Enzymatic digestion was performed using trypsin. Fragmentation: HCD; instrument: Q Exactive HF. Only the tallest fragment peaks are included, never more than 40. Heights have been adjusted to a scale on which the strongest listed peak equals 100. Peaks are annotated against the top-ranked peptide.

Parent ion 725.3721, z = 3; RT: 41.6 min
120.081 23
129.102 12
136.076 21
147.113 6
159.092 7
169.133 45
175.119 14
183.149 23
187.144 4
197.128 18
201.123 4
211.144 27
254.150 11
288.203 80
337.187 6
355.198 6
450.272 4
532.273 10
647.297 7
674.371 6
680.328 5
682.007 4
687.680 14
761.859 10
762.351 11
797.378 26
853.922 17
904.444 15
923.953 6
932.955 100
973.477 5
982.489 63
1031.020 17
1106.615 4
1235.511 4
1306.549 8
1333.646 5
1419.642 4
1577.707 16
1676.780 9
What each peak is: y16²⁺ = 932.96, y2 = 288.20, y17²⁺ = 982.49, PV-CO internal = 169.13, b2 = 211.14, y13²⁺ = 797.38, a2 = 183.15, immonium Y = 136.08, PV internal = 197.13, y14²⁺ = 853.92, y18²⁺ = 1031.02, y15²⁺ = 904.44, y18³⁺ = 687.68, y1 = 175.12, PVG internal = 254.15, y4 = 532.27, y12²⁺ = 761.86, y5 = 647.30, y16-H2O²⁺ = 923.95, PVGT internal = 355.20, y17-H2O²⁺ = 973.48, y11²⁺ = 680.33, b5-H2O = 450.27
Peptide call: LPVGTIAYLVNRDDDEDLR [almost certain]
Monoisotopic mass: 2173.1015 Da
Mass error: -3.2 ppm
Backbone bonds with an ion: 12 of 18